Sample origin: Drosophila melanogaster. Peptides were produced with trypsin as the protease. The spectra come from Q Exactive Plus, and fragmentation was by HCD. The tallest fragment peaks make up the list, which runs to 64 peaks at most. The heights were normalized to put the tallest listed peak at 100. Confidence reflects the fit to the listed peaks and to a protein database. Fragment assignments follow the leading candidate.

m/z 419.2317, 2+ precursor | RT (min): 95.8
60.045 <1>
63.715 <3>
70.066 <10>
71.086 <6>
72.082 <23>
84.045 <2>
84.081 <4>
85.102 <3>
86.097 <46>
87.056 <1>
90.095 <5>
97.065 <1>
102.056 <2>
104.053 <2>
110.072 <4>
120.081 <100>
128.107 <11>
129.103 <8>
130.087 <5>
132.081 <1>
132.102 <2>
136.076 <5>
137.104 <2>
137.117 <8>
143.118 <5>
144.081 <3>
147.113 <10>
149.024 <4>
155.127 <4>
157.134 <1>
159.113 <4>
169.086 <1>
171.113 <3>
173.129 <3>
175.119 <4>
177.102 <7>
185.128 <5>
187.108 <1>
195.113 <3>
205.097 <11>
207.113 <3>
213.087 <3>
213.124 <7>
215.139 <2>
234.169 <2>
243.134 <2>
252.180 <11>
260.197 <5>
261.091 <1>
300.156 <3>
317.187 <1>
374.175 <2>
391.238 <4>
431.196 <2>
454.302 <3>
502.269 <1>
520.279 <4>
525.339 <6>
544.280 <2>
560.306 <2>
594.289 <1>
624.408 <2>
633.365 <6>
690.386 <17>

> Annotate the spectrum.
84.045 [Imm-E-H2O], 84.081 [Imm-K-NH3], 86.097 [Imm-L/I], 102.056 [Imm-E], 104.053 [Imm-M], 120.081 [Imm-F], 129.103 [y(1)-H2O], 130.087 [y(1)-NH3], 143.118 [internal GL-CO], 147.113 [y(1)], 171.113 [internal GL], 177.102 [a(2)], 205.097 [b(2)], 215.139 [internal LE-CO], 243.134 [internal LE], 260.197 [y(2)], 261.091 [internal EM], 300.156 [internal GLE], 317.187 [y(5)++], 374.175 [internal LEM], 391.238 [y(3)], 431.196 [internal GLEM], 502.269 [y(4)-H2O], 520.279 [y(4)], 633.365 [y(5)], 690.386 [y(6)]

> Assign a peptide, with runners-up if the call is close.
FGLEMLK (0.99)

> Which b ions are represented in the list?
b2.